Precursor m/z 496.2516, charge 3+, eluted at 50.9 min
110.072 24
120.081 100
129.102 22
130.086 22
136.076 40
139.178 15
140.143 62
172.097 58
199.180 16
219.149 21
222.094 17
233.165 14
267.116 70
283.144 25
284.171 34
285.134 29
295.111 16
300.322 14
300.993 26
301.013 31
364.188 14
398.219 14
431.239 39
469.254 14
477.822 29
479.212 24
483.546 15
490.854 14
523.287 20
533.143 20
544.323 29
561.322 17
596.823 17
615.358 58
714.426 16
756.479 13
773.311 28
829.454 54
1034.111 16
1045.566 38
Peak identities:
110.072 imm H
120.081 imm F
129.102 y1-H2O
130.086 y1-NH3
136.076 imm Y
284.171 y2
398.219 int(IFH)
431.239 y3
469.254 int(AIFH)
544.323 y4
615.358 y5
714.426 y6
773.311 b5
829.454 y7
Call: M[Oxidation]YFK[Lactyl]DVAIFHK [85%]
Mods: oxidation on M1 and lactylation on K4; Calculated monoisotopic mass: 1485.7326 Da; Mass error: +0.2 ppm; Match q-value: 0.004; Observed mass: 1485.733 Da; Peptide ends: one end was not made by the enzyme; Order not shown by the fragments: M1-K4, H10-K11

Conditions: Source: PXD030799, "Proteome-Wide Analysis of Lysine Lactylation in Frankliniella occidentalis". Sample species: Frankliniella sp. BIOUG14947-G11. Recorded for this sample: material: whole insect; extract: anti-lactyllysine immunoaffinity enrichment. Proteins were cut into peptides with trypsin. Acquisition: HCD on Q Exactive HF.